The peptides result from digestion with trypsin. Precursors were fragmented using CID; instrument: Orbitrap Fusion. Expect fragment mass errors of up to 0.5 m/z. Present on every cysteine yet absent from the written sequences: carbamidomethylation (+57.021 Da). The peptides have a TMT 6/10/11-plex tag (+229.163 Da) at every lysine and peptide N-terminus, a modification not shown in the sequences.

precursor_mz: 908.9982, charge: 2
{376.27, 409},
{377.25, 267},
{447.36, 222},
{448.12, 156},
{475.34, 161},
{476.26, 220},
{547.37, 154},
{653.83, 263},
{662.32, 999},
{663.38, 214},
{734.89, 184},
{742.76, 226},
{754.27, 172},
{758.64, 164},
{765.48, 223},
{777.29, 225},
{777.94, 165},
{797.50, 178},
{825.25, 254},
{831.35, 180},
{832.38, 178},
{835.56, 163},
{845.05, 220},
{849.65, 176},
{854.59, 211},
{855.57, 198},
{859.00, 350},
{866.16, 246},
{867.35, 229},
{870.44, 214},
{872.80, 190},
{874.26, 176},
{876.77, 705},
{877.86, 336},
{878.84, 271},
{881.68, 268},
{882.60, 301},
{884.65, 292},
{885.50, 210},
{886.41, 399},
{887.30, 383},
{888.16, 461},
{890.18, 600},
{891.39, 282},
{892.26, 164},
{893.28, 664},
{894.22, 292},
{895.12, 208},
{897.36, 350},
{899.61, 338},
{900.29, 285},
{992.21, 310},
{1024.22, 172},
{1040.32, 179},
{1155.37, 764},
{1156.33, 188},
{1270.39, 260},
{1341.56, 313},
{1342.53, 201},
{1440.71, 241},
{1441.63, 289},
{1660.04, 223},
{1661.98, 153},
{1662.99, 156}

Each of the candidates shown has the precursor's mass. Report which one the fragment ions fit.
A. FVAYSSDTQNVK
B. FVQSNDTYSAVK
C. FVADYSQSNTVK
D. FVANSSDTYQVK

Answer: C

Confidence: near certain
Fragment matches: 662.32 -> b4+, 1155.37 -> y8+, 376.27 -> y1+, 899.61 -> prec-H2O++, 1341.56 -> y10+, 992.21 -> y7+, 1441.63 -> b11+, 1270.39 -> y9+, 825.25 -> b5+, 1440.71 -> y11+, 777.29 -> y5+, 476.26 -> b2+, 663.38 -> b4+ isotope, 1156.33 -> y8+ isotope, 1040.32 -> b7+, 797.50 -> a5+, 475.34 -> y2+, 547.37 -> b3+